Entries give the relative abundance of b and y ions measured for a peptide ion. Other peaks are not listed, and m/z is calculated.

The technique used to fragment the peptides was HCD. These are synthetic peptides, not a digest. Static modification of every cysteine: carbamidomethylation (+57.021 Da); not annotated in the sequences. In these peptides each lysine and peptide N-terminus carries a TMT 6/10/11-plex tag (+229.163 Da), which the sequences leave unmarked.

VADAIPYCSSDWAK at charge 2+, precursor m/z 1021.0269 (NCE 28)
329.239   20 = b(1)+ / 376.276   19 = y(1)+ / 400.276   11 = b(2)+
447.313   10 = y(2)+ / 515.303   57 = b(3)+ / 586.340   51 = b(4)+
633.392   34 = y(3)+ / 671.819   5 = y(9)++ / 699.424   100 = b(5)+
728.361   1 = y(10)++ / 748.419   3 = y(4)+ / 796.477   2 = b(6)+
835.451   3 = y(5)+ / 922.483   4 = y(6)+ / 959.540   3 = b(7)+
1082.514   4 = y(7)+ / 1119.571   1 = b(8)+ / 1245.577   2 = y(8)+
1342.630   43 = y(9)+ / 1408.662   5 = b(11)+ / 1455.714   3 = y(10)+
1526.751   6 = y(11)+ / 1712.815   1 = y(13)+

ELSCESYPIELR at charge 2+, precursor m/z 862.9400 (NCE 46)
175.119   92 = y(1)+ / 288.203   71 = y(2)+ / 359.213   100 = b(1)+
417.246   7 = y(3)+ / 472.297   39 = b(2)+ / 530.330   3 = y(4)+
559.329   34 = b(3)+ / 627.382   22 = y(5)+ / 719.360   26 = b(4)+
790.446   7 = y(6)+ / 848.402   43 = b(5)+ / 877.478   10 = y(7)+
935.434   37 = b(6)+ / 1006.520   2 = y(8)+ / 1098.497   6 = b(7)+
1166.551   2 = y(9)+ / 1253.583   3 = y(10)+ / 1366.667   2 = y(11)+

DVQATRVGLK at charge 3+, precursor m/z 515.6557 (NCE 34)
345.197   41 = b(1)+ / 376.276   50 = y(1)+ / 401.279   3 = y(5)++
444.266   16 = b(2)+ / 450.759   51 = b(6)++ / 487.321   6 = y(7)++
489.360   20 = y(2)+ / 528.804   6 = b(8)++ / 546.381   90 = y(3)+
551.351   14 = y(8)++ / 572.324   38 = b(3)+ / 585.346   11 = b(9)++
600.885   100 = y(9)++ / 643.361   35 = b(4)+ / 645.450   48 = y(4)+
744.409   9 = b(5)+

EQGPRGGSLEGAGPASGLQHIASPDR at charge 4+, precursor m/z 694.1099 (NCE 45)
175.119   77 = y(1)+ / 359.213   13 = b(1)+ / 387.199   13 = y(3)+
474.231   12 = y(4)+ / 487.271   8 = b(2)+ / 545.268   57 = y(5)+
556.307   17 = b(9)++ / 620.828   28 = b(10)++ / 641.346   5 = b(4)+
649.339   51 = b(11)++ / 658.352   45 = y(6)+ / 684.857   37 = b(12)++
713.368   100 = b(13)++ / 761.894   10 = b(14)++ / 795.411   29 = y(7)+
796.414   8 = b(23)+++ / 797.413   17 = b(15)++ / 831.913   7 = y(17)++
840.929   7 = b(16)++ / 869.440   20 = b(17)++ / 911.490   6 = b(7)+
923.469   9 = y(8)+ / 1093.575   6 = y(10)+ / 1180.607   8 = y(11)+
1297.670   7 = b(11)+ / 1425.728   9 = b(13)+

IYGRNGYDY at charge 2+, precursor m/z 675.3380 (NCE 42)
182.081   49 = y(1)+ / 297.108   36 = y(2)+ / 343.254   100 = b(1)+
360.224   37 = b(4)++ / 445.756   20 = b(6)++ / 506.318   71 = b(2)+
563.339   67 = b(3)+ / 584.801   40 = b(8)++ / 787.337   11 = y(6)+
844.358   71 = y(7)+ / 1007.422   52 = y(8)+

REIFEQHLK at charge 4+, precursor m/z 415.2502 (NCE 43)
193.639   9 = b(1)++ / 258.161   26 = b(2)++ / 313.713   6 = y(3)++
314.703   10 = b(3)++ / 376.276   100 = y(1)+ / 386.271   7 = b(1)+
388.237   18 = b(4)++ / 452.758   51 = b(5)++ / 489.360   55 = y(2)+
515.314   5 = b(2)+ / 516.787   21 = b(6)++ / 626.419   3 = y(3)+
628.398   4 = b(3)+ / 775.466   4 = b(4)+ / 904.509   11 = b(5)+
1032.568   3 = b(6)+

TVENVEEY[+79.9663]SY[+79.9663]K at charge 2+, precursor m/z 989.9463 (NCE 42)
331.218   100 = b(1)+ / 376.276   64 = y(1)+ / 430.286   45 = b(2)+
559.329   67 = b(3)+ / 619.305   13 = y(2)+ / 673.372   81 = b(4)+
706.337   22 = y(3)+ / 772.440   25 = b(5)+ / 901.483   31 = b(6)+
949.367   9 = y(4)+ / 1030.525   18 = b(7)+

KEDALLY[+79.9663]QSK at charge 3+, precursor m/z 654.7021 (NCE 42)
294.218   2 = b(1)++ / 358.739   5 = b(2)++ / 376.276   15 = y(1)+
416.252   100 = b(3)++ / 451.771   33 = b(4)++ / 463.308   23 = y(2)+
508.313   31 = b(5)++ / 564.855   13 = b(6)++ / 587.428   2 = b(1)+
591.366   12 = y(3)+ / 686.370   3 = b(7)++ / 831.498   9 = b(3)+
834.396   7 = y(4)+ / 902.535   4 = b(4)+ / 947.480   3 = y(5)+
1015.619   4 = b(5)+ / 1128.703   2 = b(6)+ / 1131.601   2 = y(7)+

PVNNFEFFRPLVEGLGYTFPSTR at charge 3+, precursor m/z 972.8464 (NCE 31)
175.119   29 = y(1)+ / 426.291   16 = b(2)+ / 460.251   16 = y(4)+
540.334   8 = b(3)+ / 607.320   6 = y(5)+ / 654.377   14 = b(4)+
690.867   58 = b(9)++ / 801.446   12 = b(5)+ / 845.469   8 = b(12)++
909.991   33 = b(13)++ / 920.491   7 = y(16)++ / 928.452   17 = y(8)+
930.488   48 = b(6)+ / 938.501   10 = b(14)++ / 994.025   41 = y(17)++
995.043   41 = b(15)++ / 1023.554   12 = b(16)++ / 1077.557   23 = b(7)+
1098.558   39 = y(10)+ / 1105.086   18 = b(17)++ / 1155.610   19 = b(18)++
1189.102   25 = y(20)++ / 1224.625   12 = b(8)+ / 1227.600   18 = y(11)+
1229.144   28 = b(19)++ / 1246.124   22 = y(21)++ / 1295.658   10 = y(22)++
1371.710   16 = b(22)++ / 1380.726   100 = b(9)+ / 1536.806   31 = y(14)+

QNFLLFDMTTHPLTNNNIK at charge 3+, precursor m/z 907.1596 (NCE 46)
120.081   40 = imm(F) / 302.205   3 = y(3)++ / 358.229   40 = b(1)+
376.276   64 = y(1)+ / 472.272   68 = b(2)+ / 489.360   18 = y(2)+
603.403   12 = y(3)+ / 619.340   100 = b(3)+ / 717.446   7 = y(4)+
732.424   96 = b(4)+ / 831.489   6 = y(5)+ / 845.508   52 = b(5)+
932.536   8 = y(6)+ / 992.577   9 = b(6)+ / 1107.604   39 = b(7)+
1142.673   7 = y(8)+ / 1238.644   4 = b(8)+